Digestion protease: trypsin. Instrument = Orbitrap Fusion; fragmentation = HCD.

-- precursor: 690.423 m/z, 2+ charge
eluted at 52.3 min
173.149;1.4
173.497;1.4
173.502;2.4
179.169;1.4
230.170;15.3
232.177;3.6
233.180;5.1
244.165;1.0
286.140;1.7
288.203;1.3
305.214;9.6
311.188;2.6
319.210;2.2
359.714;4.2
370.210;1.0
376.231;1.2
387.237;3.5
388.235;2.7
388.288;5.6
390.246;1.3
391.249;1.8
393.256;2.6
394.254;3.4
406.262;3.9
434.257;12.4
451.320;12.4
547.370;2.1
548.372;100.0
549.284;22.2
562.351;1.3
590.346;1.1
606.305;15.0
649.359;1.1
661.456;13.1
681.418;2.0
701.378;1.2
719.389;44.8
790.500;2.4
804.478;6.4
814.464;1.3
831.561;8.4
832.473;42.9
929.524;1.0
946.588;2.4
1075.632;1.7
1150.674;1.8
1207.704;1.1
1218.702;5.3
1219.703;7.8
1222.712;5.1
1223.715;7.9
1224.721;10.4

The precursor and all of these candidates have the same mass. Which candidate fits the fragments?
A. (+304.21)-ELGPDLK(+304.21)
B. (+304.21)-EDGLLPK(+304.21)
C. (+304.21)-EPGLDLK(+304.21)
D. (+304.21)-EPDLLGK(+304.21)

B
Per candidate, the matched b and y ions number 4 for A, 11 for B, 4 for C and 4 for D.

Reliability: firm
What each peak is: 286.140 (internal DGL) | 305.214 (tag ion) | 406.262 (a1+) | 434.257 (b1+) | 451.320 (y1+) | 548.372 (y2+) | 549.284 (b2+) | 606.305 (b3+) | 661.456 (y3+) | 681.418 (precursor-H2O++) | 701.378 (b4-H2O+) | 719.389 (b4+) | 804.478 (a5+) | 814.464 (b5-H2O+) | 831.561 (y5+) | 832.473 (b5+) | 929.524 (b6+) | 946.588 (y6+)